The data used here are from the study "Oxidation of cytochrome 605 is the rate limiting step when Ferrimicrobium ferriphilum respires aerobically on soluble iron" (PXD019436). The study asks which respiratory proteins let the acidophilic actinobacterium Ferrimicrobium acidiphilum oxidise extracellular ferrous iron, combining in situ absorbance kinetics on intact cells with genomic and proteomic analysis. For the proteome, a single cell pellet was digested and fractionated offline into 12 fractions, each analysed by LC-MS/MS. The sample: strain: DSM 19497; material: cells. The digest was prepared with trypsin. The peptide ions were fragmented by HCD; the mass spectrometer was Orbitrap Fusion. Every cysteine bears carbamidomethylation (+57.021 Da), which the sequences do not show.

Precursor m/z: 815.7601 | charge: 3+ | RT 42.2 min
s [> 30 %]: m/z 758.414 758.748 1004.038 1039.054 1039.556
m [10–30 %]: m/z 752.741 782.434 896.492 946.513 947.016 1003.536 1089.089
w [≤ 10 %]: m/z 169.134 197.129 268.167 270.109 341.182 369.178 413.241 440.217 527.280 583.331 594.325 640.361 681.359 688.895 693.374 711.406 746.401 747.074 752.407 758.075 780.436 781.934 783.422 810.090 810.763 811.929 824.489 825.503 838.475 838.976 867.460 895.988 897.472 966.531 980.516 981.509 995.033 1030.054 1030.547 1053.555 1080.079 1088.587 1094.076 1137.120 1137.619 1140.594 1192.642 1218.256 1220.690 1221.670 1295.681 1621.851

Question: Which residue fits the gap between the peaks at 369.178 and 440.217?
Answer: It works out to 71.039, which fits alanine (A) (residue mass 71.037).

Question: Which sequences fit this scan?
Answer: GDPVANTDLWRPLLDQALHTGR, 0.99

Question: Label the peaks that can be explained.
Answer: 268.167: internal PVA; 270.109: b3; 341.182: a4; 369.178: b4; 440.217: b5; 583.331: y5; 688.895: y12++; 758.414: y20+++; 758.748: y20+++ M+1; 781.934: y13++; 782.434: y7; 810.090: precursor-NH3+++; 838.475: y14++; 838.976: y14++ M+1; 895.988: y15++; 896.492: y15++ M+1; 946.513: y16++; 947.016: y16++ M+1; 1003.536: y17++; 1004.038: y17++ M+1; 1030.054: y18-H2O++; 1030.547: y18-NH3++; 1039.054: y18++; 1039.556: y18++ M+1; 1080.079: y19-NH3++; 1088.587: y19++; 1089.089: y19++ M+1; 1137.120: y20++; 1137.619: y20++ M+1